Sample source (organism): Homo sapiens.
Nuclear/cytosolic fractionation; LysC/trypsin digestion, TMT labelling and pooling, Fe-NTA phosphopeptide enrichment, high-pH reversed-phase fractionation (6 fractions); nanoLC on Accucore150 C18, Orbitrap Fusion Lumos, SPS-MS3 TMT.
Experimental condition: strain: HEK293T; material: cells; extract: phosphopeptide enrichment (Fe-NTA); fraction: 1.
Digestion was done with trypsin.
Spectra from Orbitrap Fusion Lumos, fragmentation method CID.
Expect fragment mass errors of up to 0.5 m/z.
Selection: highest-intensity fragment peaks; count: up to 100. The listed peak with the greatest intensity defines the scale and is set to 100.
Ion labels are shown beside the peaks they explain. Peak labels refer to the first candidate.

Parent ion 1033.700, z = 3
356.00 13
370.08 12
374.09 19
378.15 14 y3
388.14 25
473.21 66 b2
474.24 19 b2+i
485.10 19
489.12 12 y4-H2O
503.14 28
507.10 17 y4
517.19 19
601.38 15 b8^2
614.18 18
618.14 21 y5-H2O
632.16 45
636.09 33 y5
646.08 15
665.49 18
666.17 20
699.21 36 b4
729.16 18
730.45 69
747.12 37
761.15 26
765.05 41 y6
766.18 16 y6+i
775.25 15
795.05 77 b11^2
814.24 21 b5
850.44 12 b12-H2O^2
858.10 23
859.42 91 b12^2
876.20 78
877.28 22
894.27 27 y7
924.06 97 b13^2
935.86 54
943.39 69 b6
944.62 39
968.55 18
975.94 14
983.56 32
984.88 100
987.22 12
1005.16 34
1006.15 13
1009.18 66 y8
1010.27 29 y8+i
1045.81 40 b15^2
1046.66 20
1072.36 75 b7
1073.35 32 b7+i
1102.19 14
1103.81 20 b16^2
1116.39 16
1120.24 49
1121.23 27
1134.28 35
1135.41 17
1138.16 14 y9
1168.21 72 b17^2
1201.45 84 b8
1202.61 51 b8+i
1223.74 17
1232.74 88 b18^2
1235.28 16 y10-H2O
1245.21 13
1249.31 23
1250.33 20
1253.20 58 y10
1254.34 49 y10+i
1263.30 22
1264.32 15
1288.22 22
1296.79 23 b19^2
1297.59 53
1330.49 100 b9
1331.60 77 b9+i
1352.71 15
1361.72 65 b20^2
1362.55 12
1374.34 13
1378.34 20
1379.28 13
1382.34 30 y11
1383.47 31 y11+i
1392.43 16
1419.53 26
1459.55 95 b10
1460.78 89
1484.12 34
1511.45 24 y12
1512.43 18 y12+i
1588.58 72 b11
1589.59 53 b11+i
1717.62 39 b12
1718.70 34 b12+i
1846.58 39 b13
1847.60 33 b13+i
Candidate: (tmt)-NEPEDEEEEEEEEDEDEEEEDED
Estimated probability: 99%
PTMs: a TMT 6/10/11-plex tag on the N-terminus
Calculated monoisotopic mass: 3098.0854 Da
Matched intensity: 59%
Backbone bonds with an ion: 18 of 22
Protein: High mobility group protein B2 (HMGB2, P26583)
Position in protein: 185-207
Species: Homo sapiens
Neutral mass: 3098.078 Da
Termini: one end was not made by the enzyme
Order taken from the database: N1-E2, P3-E4, D21-D23